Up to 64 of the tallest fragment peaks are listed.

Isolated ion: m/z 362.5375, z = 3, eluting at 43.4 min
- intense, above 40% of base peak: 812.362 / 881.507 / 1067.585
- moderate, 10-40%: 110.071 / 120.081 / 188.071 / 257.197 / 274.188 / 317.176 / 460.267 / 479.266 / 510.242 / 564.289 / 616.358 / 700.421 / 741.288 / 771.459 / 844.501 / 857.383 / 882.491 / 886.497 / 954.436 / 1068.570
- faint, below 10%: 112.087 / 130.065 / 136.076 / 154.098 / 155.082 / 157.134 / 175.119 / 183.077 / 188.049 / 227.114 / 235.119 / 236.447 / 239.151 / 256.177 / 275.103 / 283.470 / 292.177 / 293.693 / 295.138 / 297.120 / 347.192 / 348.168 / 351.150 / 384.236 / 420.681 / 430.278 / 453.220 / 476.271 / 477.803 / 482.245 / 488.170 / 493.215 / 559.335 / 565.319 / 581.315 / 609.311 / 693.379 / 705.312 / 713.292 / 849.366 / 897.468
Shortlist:
1. QANRGVVRW, 99%
Intensity explained: 27%
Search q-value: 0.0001
Precursor neutral mass: 1084.591 Da
Peak assignments: 460.267 y_3+, 559.335 y_4+, 616.358 y_5+, 886.497 y_7+, 881.507 b_8+, 183.077 b_2-NH3+, 297.120 b_3-NH3+, 453.220 b_4-NH3+, 227.114 b_4-NH3++, 510.242 b_5-NH3+, 609.311 b_6-NH3+, 112.087 imm(R-NH3)

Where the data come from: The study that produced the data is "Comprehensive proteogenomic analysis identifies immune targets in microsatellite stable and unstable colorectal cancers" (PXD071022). Sampled organism(s): Homo sapiens. Experimental condition: material: primary tumor tissue (colon); clinical group: colorectal adenocarcinoma; extract: HLA class I peptides (W6/32 immunoprecipitation). No protease step here; the peptides were measured undigested. Run on Orbitrap Ascend.